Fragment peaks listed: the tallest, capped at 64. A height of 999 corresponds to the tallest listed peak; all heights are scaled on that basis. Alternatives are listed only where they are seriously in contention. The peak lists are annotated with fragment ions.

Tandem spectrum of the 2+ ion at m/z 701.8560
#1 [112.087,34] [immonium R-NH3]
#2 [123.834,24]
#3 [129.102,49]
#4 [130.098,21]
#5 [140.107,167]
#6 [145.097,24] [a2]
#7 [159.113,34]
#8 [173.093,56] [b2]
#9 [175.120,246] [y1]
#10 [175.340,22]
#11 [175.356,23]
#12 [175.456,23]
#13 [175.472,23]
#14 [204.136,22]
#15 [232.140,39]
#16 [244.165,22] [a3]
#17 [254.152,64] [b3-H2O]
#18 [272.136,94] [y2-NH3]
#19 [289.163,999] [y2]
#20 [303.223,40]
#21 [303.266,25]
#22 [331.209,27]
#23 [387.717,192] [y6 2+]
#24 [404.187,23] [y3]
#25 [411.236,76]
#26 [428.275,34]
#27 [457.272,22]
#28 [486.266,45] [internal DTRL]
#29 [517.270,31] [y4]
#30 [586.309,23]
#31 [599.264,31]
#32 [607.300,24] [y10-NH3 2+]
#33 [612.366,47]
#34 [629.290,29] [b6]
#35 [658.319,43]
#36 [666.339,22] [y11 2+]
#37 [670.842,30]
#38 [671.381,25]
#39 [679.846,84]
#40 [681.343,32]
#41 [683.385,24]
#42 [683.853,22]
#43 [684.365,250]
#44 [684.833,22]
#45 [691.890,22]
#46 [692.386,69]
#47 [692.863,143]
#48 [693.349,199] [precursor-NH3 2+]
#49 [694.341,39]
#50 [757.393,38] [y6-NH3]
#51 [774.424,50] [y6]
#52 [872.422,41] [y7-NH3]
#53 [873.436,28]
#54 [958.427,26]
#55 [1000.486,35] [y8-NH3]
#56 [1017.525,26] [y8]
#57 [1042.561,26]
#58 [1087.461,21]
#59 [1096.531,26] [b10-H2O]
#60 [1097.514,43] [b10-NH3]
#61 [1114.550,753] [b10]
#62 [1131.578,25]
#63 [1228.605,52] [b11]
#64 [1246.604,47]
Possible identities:
#1 ATVNQDTRLDNR (0.99)
PTMs: none
Error: +1.0 ppm
Intensity explained: 64%
Backbone bonds with an ion: 8 of 11
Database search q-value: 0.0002
Organism: Homo sapiens

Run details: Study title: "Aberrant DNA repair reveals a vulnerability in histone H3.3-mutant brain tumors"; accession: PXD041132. The specimen is from Homo sapiens. Sample conditions: strain: U2OS; material: cells (histone gel bands from total extract). The digest was prepared with trypsin. MS/MS on Q Exactive HF, fragmentation by HCD.